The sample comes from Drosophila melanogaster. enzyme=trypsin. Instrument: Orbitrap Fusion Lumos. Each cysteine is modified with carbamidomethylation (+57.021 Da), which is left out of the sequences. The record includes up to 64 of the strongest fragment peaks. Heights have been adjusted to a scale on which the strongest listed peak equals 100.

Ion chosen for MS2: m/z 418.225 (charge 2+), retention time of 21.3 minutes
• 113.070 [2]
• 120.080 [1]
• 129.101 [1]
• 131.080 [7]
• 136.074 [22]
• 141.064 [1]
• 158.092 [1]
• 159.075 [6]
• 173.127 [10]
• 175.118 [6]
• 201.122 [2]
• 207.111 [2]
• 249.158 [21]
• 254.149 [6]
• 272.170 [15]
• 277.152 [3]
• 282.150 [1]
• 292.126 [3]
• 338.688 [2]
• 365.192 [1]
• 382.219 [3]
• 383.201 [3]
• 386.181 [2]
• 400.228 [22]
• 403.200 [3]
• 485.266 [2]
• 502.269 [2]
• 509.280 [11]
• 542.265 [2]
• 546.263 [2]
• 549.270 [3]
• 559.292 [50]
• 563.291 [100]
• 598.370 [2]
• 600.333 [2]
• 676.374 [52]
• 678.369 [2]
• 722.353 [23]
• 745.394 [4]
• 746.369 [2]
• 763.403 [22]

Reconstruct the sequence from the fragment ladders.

Given a precursor m/z of 418.225 and a charge of 2+, the neutral mass equals 834.435 Da.

For the y series, read from the C-terminus and start from water plus a proton (19.018):
y1 175.118: +156.100 = R
y3 403.200: +228.082 = a gap, perhaps M + P, or N + N
y4 502.269: +99.069 = V
y5 559.292: +57.023 = G
y6 722.353: +163.061 = Y
Final y -> MH+: 113.09 = L/I

Together the steps give LYGV<228.082>R, with each open stretch written as its mass. Any L could be I.

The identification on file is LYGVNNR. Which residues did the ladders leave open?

228.082: NN, 228.086 by calculation
The peptide's calculated mass is 834.435 Da.

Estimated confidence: fairly high
Ion assignments: {"175.118": "y1 +R", "403.200": "y3 +NN", "502.269": "y4 +V", "559.292": "y5 +G", "722.353": "y6 +Y", "277.152": "b2 +LY", "158.092": "y1-NH3", "542.265": "y5-NH3", "249.158": "a2", "136.074": "imm(Y)"}
Likely also present: ASLYQPR (2+), giving b2 159.075, y2 272.170, y3 400.228, y4 563.291, y5 676.374, y6 763.403